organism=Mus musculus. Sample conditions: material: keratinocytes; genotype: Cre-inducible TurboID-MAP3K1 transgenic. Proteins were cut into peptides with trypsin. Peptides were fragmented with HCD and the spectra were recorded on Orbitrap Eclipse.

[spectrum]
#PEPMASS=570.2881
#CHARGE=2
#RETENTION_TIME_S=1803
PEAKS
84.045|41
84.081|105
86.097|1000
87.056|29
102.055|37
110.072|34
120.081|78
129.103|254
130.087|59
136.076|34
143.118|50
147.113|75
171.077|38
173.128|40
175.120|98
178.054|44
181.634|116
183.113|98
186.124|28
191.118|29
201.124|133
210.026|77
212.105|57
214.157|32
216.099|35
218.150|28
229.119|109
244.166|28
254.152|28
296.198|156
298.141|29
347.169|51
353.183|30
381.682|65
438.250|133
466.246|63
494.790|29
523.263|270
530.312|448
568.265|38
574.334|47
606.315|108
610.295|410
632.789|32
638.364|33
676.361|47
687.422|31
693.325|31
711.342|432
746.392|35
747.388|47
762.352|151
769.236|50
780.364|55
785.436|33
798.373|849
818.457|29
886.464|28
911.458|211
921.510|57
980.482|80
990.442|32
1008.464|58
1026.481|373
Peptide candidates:
* IS[+27.9949]ISTSGGSFR 50%
* [+27.9949]-ISISTSGGSFR 35%
Localization is not certain.
Protein match: Keratin, type II cytoskeletal 5 (KRT5, P13647)
Position in protein: 74-84
Protein's organism: Homo sapiens
Precursor neutral mass: 1138.562 Da
Marked peaks (top candidate):
175.120  y1
466.246  y4
523.263  y5
610.295  y6
711.342  y7
798.373  y8
911.458  y9
1026.481  y10
229.119  b2
693.325  y7-H2O
347.169  y7-H2O++
780.364  y8-H2O
1008.464  y10-H2O
201.124  a2
86.097  L/I immonium
120.081  F immonium